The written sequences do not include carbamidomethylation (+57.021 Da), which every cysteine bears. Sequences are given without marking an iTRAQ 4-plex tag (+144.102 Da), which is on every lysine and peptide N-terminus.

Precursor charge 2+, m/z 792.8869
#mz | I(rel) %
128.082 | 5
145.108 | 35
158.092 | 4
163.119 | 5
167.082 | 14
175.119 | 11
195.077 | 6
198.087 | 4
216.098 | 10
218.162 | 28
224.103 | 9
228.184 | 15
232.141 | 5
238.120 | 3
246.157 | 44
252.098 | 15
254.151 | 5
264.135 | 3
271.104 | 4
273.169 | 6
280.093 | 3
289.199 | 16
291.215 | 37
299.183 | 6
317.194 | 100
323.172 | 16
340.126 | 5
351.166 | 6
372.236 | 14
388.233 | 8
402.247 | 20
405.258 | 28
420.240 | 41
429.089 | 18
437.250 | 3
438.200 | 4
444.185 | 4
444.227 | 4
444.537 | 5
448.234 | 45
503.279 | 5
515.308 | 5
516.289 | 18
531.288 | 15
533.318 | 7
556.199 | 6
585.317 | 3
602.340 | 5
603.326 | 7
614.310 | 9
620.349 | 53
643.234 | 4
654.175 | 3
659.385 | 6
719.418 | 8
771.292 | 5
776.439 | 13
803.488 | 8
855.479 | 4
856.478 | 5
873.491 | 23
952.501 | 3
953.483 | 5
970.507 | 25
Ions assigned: 145.108 -> cleaved tag | 198.087 -> internal-SQ-H2O | 216.098 -> internal-SQ | 218.162 -> a1 | 246.157 -> b1 | 254.151 -> internal-PGV | 289.199 -> a2 | 291.215 -> y1 | 299.183 -> b2-H2O | 317.194 -> b2 | 388.233 -> y2-NH3 | 405.258 -> y2 | 420.240 -> a3 | 437.250 -> y7^2+ | 448.234 -> b3 | 515.308 -> y3-H2O | 516.289 -> y3-NH3 | 533.318 -> y3 | 602.340 -> y4-H2O | 603.326 -> y4-NH3 | 614.310 -> b5-H3PO4 | 620.349 -> y4 | 719.418 -> y5 | 776.439 -> y6 | 855.479 -> y7-H2O | 873.491 -> y7
Top hit: TAMPS[Phospho]PGVSQNK - near certain
Elemental formula: C58[13C]6H110N17[15N]2O23PS
Calculated monoisotopic mass: 1583.7622 Da
Error: -1.9 ppm
Matched intensity: 66%
Backbone bonds with an ion: 10 of 11
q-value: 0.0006
From protein: B-cell CLL/lymphoma 9-like protein (BCL9L, Q86UU0)
Location: 1013-1024
Residues whose order the peaks leave open: P4-S5

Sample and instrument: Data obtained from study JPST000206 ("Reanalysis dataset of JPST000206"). Species of origin: Homo sapiens. Experimental condition: strain: HCT116; material: cells; extract: IMAC phosphopeptide enrichment; itraq mix: metastatic clone (116, 117) and non-metastatic parent clone (114, 115). Protease: trypsin. Mass spectrometer: LTQ Orbitrap Velos.